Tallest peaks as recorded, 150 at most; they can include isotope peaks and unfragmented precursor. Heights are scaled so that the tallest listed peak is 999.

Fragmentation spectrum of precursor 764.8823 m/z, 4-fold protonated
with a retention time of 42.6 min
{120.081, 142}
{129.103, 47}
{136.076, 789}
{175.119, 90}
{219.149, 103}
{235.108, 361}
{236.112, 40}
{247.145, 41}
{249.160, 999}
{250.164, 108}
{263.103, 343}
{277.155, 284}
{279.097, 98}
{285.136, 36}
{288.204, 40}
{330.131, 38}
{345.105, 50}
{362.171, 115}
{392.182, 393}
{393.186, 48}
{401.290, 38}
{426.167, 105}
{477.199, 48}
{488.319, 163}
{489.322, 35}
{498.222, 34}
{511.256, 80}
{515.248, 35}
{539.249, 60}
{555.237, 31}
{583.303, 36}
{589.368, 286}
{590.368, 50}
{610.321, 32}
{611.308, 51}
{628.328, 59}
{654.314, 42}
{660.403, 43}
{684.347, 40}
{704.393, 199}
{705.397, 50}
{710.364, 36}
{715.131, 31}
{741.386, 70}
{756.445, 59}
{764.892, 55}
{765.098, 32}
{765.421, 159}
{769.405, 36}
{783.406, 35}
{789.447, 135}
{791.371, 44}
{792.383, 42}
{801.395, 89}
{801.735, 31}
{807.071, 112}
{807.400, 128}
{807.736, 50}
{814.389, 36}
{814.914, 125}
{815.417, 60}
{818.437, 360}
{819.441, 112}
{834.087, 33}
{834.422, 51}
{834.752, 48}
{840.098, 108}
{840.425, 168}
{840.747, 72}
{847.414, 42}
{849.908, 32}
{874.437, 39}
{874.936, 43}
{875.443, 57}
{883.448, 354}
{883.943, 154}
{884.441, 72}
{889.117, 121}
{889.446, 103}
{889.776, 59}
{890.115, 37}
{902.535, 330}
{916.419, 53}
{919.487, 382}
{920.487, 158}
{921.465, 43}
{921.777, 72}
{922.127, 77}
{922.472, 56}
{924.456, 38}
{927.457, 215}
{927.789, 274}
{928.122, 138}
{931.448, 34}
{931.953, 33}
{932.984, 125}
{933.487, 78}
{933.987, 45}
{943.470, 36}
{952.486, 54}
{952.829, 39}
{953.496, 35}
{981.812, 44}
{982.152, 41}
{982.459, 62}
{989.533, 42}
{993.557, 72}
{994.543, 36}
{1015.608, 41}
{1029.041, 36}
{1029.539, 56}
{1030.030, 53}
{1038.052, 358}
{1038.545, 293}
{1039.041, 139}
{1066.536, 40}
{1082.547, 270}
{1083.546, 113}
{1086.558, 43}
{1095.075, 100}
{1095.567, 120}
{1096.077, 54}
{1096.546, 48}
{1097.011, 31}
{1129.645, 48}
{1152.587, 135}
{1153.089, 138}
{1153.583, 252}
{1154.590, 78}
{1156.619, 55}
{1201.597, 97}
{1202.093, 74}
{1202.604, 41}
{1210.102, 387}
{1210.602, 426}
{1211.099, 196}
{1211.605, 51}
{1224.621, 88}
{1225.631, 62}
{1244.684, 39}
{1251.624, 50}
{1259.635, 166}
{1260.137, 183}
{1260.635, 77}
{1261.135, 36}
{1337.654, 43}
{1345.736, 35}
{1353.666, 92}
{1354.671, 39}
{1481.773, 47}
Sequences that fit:
1. LYDFVDDNPLVHFKEAAYTNDTSIIR, very strong
Elemental formula: C139H206N34O44; Calculated monoisotopic mass: 3055.4927 Da; Protein: Acetyl-CoA hydrolase/transferase (Celly_2056, F0REA3); Protein's organism: Cellulophaga lytica; Residues the ladder does not order: none
Assignments: 175.119 = y1+ | 288.204 = y2+ | 401.290 = y3+ | 488.319 = y4+ | 589.368 = y5+ | 704.393 = y6+ | 818.437 = y7+ | 919.487 = y8+ | 1082.547 = y9+ | 1153.583 = y10+ | 1224.621 = y11+ | 1353.666 = y12+ | 1481.773 = y13+ | 741.386 = y13++ | 814.914 = y14++ | 883.448 = y15++ | 932.984 = y16++ | 989.533 = y17++ | 1038.052 = y18++ | 1095.075 = y19++ | 1152.587 = y20++ | 1210.102 = y21++ | 807.071 = y21+++ | 1259.635 = y22++ | 840.098 = y22+++ | 889.117 = y23+++ | 927.457 = y24+++ | 981.812 = y25+++ | 277.155 = b2+ | 392.182 = b3+ | 539.249 = b4+ | 874.437 = y15-H2O++ | 1029.041 = y18-H2O++ | 1029.539 = y18-NH3++ | 1086.558 = y19-NH3++ | 1201.597 = y21-NH3++ | 943.470 = b16-H2O++ | 249.160 = a2+ | 511.256 = a4+ | 219.149 = internal-FV-CO | 235.108 = internal-AY | 247.145 = internal-FV | 263.103 = internal-DF | 279.097 = internal-YD | 285.136 = internal-HF | 330.131 = internal-VDD | 345.105 = internal-DDN | 362.171 = internal-DFV | 426.167 = internal-YDF | 477.199 = internal-DFVD | 120.081 = F immonium | 136.076 = Y immonium | 236.112 = internal-AY M+1 | 250.164 = a2+ M+1 | 393.186 = b3+ M+1 | 489.322 = y4+ M+1 | 590.368 = y5+ M+1 | 705.397 = y6+ M+1 | 807.400 = y21+++ M+1 | 807.736 = y21+++ M+2 | 815.417 = y14++ M+1 | 819.441 = y7+ M+1 | 840.425 = y22+++ M+1 | 874.936 = y15-H2O++ M+1 | 875.443 = y15-H2O++ M+2 | 883.943 = y15++ M+1 | 884.441 = y15++ M+2 | 889.446 = y23+++ M+1 | 889.776 = y23+++ M+2 | 890.115 = y23+++ M+3 | 920.487 = y8+ M+1 | 927.789 = y24+++ M+1 | 928.122 = y24+++ M+2 | 933.487 = y16++ M+1 | 933.987 = y16++ M+2 | 982.152 = y25+++ M+1 | 1038.545 = y18++ M+1 | 1039.041 = y18++ M+2 | 1083.546 = y9+ M+1 | 1153.089 = y20++ M+1 | 1154.590 = y10+ M+1 | 1202.093 = y21-NH3++ M+1 | 1202.604 = y21-NH3++ M+2 | 1210.602 = y21++ M+1 | 1211.099 = y21++ M+2 | 1211.605 = y21++ M+3 | 1225.631 = y11+ M+1 | 1260.137 = y22++ M+1 | 1260.635 = y22++ M+2 | 1261.135 = y22++ M+3 | 1354.671 = y12+ M+1

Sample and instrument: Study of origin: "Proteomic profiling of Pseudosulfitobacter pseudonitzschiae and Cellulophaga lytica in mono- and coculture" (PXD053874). Species in the dataset: Cellulophaga lytica and Pseudosulfitobacter pseudonitzschiae. Conditions of this sample: material: cells from agar colonies; medium: RMAR agar (1.2% agar). Proteolytic enzyme: trypsin. Spectra from Orbitrap Exploris 480, fragmentation method HCD.